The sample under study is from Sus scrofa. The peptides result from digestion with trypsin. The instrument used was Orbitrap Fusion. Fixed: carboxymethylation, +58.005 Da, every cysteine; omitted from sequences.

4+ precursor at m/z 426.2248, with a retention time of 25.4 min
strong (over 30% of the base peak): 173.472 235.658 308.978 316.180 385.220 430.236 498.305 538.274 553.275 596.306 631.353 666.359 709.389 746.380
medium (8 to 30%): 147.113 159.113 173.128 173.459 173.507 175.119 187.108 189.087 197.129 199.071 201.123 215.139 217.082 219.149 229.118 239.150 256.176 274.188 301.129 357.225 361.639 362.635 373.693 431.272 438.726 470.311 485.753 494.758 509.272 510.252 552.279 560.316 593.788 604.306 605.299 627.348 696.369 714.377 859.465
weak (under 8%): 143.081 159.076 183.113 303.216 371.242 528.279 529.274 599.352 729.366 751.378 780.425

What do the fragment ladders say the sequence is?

Charge 4+ and m/z 426.2248 put the neutral mass of the precursor at 1700.870 Da.

y series | from C-terminus | start H2O + H+ (19.018):
y1 175.119: +156.101 = R
y2 303.216: +128.097 = K
y3 431.272: +128.056 = Q
y4 560.316: +129.044 = E
y5 631.353: +71.037 = A
y6 746.380: +115.027 = D
y7 859.465: +113.085 = L/I
From the last y ion to the whole peptide (MH+): 842.41 = unidentified residues

With a proton (1.007) as the starting point, the b ladder from the N-terminus reads:
b2 256.176: +255.169 = possibly R + V (order not shown)
b3 385.220: +129.044 = E
b4 498.305: +113.085 = L/I
b5 627.348: +129.043 = E
b6 714.377: +87.029 = S

The complement of y 859.465 lies 129.04 from b 714.377: E

What the steps support is [gap 255.169]ELESELDAEQKR; they leave the rest open. Each L may be isoleucine.

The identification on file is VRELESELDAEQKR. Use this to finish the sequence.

VR weighs 255.170, for the gap of 255.169.
Calculated mass 1700.869 Da; observed 1700.870 Da.

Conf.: 0.99
Matched peaks: 175.119 = y1, 303.216 = y2, 431.272 = y3, 560.316 = y4, 631.353 = y5, 316.180 = y5(2+), 746.380 = y6, 373.693 = y6(2+), 859.465 = y7, 430.236 = y7(2+), 494.758 = y8(2+), 538.274 = y9(2+), 256.176 = b2, 385.220 = b3, 498.305 = b4, 627.348 = b5, 714.377 = b6, 485.753 = y8-H2O(2+), 529.274 = y9-H2O(2+), 593.788 = y10-H2O(2+), 239.150 = b2-NH3, 696.369 = b6-H2O, 357.225 = a3, 470.311 = a4, 599.352 = a5, 189.087 = internal ES-CO, 199.071 = internal ES-H2O, 201.123 = internal LD-CO, 217.082 = internal ES, 229.118 = internal LD, 528.279 = internal RELE